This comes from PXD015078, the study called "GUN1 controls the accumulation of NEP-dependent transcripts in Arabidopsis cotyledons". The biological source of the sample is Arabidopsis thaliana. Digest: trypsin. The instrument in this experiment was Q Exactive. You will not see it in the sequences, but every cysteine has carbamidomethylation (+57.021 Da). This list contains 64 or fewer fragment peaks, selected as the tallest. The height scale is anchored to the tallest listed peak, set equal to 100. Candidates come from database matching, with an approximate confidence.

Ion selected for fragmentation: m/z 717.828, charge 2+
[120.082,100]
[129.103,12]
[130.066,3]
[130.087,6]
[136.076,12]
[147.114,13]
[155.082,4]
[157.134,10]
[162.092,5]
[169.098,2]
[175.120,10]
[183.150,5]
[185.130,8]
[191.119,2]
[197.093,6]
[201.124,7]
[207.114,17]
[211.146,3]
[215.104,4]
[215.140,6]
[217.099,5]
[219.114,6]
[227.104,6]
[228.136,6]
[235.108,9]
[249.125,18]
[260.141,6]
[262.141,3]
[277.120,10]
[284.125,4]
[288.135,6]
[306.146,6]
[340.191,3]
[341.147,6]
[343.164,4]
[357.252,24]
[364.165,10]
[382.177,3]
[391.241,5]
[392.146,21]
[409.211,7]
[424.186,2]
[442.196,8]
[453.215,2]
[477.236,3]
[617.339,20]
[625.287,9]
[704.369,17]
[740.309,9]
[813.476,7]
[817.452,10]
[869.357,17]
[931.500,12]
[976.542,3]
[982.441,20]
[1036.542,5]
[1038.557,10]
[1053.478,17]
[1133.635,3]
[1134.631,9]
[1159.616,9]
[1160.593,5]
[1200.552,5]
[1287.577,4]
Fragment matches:
y1	147.114
y2	262.141
y3	409.211
y5	625.287
y6	740.309
y7	869.357
y8	982.441
y9	1053.478
y10	1200.552
y11	1287.577
b2	235.108
b3	382.177
b4	453.215
y1-H2O	129.103
y1-NH3	130.087
b2-H2O	217.099
b3-H2O	364.165
a2	207.114
int AL-CO	157.134
int AL	185.130
int FA-CO	191.119
int FA	219.114
int EF-CO	249.125
int EF	277.120
int SFA-H2O	288.135
int SFA	306.146
int EFD	392.146
imm(F)	120.082
Call: FSFALEDSEFDK
Chance of being right: 0.99
Also possible: n/a
Mods: none
Formula: C66H91N13O23
Monoisotopic mass: 1433.6351 Da
Matched intensity: 58%
Backbone bonds with an ion: 10 of 11
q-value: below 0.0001
Neutral mass: 1433.641 Da
Stretches of unproven order: S8-E9